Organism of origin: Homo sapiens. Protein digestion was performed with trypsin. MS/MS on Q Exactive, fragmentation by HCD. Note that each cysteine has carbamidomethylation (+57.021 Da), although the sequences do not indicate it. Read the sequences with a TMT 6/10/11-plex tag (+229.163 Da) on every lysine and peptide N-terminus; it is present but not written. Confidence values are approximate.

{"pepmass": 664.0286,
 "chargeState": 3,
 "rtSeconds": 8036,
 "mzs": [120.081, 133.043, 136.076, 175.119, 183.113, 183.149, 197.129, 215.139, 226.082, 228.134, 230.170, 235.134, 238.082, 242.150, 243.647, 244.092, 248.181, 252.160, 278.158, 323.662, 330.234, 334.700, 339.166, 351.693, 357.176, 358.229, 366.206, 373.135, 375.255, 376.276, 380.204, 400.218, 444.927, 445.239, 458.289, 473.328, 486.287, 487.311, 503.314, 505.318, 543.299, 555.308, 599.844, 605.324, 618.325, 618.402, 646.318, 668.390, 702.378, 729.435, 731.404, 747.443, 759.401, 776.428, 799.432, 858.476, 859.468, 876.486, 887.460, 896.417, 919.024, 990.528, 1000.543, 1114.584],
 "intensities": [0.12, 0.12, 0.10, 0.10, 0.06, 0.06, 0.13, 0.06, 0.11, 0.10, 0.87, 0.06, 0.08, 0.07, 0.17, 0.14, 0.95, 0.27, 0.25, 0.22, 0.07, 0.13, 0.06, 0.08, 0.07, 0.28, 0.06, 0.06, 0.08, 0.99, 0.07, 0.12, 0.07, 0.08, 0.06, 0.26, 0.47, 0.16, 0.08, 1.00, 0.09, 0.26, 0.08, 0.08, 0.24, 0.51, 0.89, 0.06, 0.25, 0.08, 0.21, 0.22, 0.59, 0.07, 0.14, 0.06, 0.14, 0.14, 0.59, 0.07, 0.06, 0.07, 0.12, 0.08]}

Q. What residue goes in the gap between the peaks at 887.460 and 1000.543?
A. Observed difference: 113.083. Matching residue: leucine or isoleucine (L/I). Residue mass: 113.084.

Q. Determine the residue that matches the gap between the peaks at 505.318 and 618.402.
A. With a residue mass of 113.084, leucine or isoleucine (L/I) matches the gap of 113.084.

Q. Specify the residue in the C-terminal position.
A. Lysine, i.e. K.

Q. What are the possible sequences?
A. QQCIQLNEEIEK
Assignment confidence: 0.99

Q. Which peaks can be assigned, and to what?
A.
ion	m/z
y2	505.318
y1	376.276
b3	646.318
tag ion	230.170
b5	887.460
b4	759.401
y3	618.402
b2	486.287
b1	358.229
a3	618.325
y4	747.443
a4	731.404
y2-H2O	487.311
y5	876.486
NE internal	244.092
y5-NH3	859.468
b6	1000.543
immonium C(cam)	133.043
NE-H2O internal	226.082
LN internal	228.134
b7	1114.584
y4-H2O	729.435
IQ internal	242.150
y6	990.528
LNE internal	357.176
a1	330.234
NEE internal	373.135
a2	458.289
LNE-H2O internal	339.166
y5-H2O	858.476